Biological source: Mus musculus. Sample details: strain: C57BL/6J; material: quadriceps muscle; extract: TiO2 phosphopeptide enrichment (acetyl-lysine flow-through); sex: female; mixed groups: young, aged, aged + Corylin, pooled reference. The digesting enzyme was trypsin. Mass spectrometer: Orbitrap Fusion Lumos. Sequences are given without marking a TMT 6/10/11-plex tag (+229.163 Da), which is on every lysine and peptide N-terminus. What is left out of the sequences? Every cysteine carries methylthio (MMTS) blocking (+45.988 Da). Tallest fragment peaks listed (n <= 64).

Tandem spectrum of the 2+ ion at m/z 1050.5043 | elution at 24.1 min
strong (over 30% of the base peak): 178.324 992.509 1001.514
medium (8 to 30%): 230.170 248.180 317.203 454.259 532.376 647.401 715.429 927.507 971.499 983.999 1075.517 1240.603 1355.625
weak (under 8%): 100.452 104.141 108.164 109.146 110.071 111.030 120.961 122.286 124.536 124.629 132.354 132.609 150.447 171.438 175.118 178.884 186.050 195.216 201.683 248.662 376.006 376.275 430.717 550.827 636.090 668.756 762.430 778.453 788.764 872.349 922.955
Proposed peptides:
#1 SRLEPDS[Phospho]EDDDRK (prob. 0.99)
Mods: phosphorylation on S7; Formula: C77[13C]8H141N22[15N]2O35P; Precursor mass error: +0.1 ppm; Intensity explained: 48%; Bonds covered: 7 of 12; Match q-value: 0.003; Protein match: Unconventional myosin-XVIIIa (Myo18a, A0A4Y5WWJ7); Order not fixed by the main ion series: R2-E4, P5-D6, S7-D9
Peak labels: 376.275 [y1] | 532.376 [y2] | 647.401 [y3] | 762.430 [y4] | 317.203 [b1] | 715.429 [b4] | 927.507 [b6] | 1075.517 [y7-98] | 1240.603 [b9-98] | 1355.625 [b10-98] | 1001.514 [prec-98(2+)] | 230.170 [whole tag]